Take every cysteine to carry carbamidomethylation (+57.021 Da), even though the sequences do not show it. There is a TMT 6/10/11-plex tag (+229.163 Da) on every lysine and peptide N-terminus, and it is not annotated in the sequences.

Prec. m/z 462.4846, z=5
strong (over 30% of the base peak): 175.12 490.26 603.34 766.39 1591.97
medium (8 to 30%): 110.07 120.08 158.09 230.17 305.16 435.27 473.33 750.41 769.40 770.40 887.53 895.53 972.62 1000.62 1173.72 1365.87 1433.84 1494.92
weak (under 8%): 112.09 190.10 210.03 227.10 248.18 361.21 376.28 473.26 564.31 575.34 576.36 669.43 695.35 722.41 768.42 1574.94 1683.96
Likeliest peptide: SSSLLPEIKPEHKR
Est. probability: 90%
Mods: only the fixed ones
Ions assigned: 175.12 is y1, 669.43 is y3, 895.53 is y5, 1365.87 is y7, 1494.92 is y8, 1591.97 is y9, 158.09 is y1-NH3, 1574.94 is y9-NH3, 473.26 is b3-H2O, 110.07 is Imm-H, 112.09 is Imm-R-NH3, 230.17 is tag ion

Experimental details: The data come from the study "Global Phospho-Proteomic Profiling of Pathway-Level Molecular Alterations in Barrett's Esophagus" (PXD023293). Taxon: Homo sapiens. Recorded for this sample: material: esophageal biopsy; multiplexed: Barrett's esophagus, paired adjacent normal and non-Barrett's control biopsies. Digest: trypsin. Measurements were performed with Q Exactive HF-X as the instrument. Fragment m/z values are singly charged equivalents where a charge could be assigned, and as recorded otherwise.